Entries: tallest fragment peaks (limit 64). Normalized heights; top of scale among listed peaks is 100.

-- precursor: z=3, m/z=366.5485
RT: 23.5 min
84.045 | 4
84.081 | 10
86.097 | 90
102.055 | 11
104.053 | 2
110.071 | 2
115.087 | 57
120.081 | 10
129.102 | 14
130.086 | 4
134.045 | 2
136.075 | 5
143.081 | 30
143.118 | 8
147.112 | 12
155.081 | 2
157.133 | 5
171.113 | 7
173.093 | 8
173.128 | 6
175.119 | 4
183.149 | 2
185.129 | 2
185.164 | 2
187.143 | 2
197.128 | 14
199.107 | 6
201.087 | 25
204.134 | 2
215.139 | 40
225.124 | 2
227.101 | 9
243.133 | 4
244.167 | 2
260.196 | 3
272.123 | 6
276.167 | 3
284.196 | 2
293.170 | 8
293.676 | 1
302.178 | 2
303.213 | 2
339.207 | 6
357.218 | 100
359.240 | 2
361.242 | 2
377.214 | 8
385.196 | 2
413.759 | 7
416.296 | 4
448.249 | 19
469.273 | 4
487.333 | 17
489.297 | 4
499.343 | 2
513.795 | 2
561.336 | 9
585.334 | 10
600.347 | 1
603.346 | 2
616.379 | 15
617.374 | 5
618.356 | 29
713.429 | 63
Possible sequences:
1) AAEIPEAIRK [high, 99%]
Formula: C48H84N14O15; Calculated monoisotopic mass: 1096.6241 Da; Precursor neutral mass: 1096.624 Da; Residues the ladder does not order: none
Interpreted peaks: 84.045 imm. E-H2O, 84.081 imm. K-NH3, 86.097 imm. L/I, 102.055 imm. E, 115.087 a2, 129.102 y1-H2O, 130.086 y1-NH3, 143.081 b2, 147.112 y1, 157.133 int(AI-CO), 173.093 int(AE-CO), 185.129 int(AI), 199.107 int(PE-CO), 201.087 int(AE), 215.139 int(EI-CO), 225.124 int(EI-H2O), 227.101 int(PE), 243.133 int(EI), 244.167 y4 2+, 272.123 b3, 303.213 y2, 357.218 y6 2+, 413.759 y7 2+, 416.296 y3, 469.273 y8-H2O 2+, 487.333 y4, 513.795 y9 2+, 616.379 y5, 713.429 y6

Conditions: Cleaved with trypsin.